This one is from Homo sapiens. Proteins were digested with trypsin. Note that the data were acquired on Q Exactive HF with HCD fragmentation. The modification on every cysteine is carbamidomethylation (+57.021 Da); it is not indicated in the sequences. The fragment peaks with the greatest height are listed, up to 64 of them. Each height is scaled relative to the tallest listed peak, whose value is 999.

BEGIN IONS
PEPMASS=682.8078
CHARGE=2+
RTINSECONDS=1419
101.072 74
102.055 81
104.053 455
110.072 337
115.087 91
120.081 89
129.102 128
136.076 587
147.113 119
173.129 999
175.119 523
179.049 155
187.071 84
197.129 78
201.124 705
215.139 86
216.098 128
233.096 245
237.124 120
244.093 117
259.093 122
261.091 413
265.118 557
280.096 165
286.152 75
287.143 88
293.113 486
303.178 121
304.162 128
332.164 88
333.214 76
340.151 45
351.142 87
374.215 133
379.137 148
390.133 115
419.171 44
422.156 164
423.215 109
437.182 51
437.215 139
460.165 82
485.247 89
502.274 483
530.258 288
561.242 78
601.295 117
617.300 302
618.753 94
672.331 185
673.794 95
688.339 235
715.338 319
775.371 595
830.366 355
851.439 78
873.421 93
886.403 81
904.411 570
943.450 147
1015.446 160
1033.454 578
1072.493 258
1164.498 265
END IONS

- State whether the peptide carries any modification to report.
  No, none.

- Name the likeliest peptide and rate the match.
  #1 SLMEESADQAQR, 0.99

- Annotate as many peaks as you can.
  - a(2), 173.129
- b(2), 201.124
- y(7), 775.371
- y(9), 1033.454
- y(8), 904.411
- y(1), 175.119
- y(4), 502.274
- Imm-M, 104.053
- internal ME, 261.091
- y(5), 617.300
- y(10), 1164.498
- internal ME-CO, 233.096
- y(6), 688.339
- y(9)-H2O, 1015.446
- y(3), 374.215
- internal DQ-CO, 216.098
- internal EE, 259.093
- y(2), 303.178
- internal DQ, 244.093
- internal MEE, 390.133
- y(4)-NH3, 485.247
- b(3), 332.164
- internal AD, 187.071
- Imm-E, 102.055
- y(8)-H2O, 886.403
- y(2)-NH3, 286.152
- Imm-Q, 101.072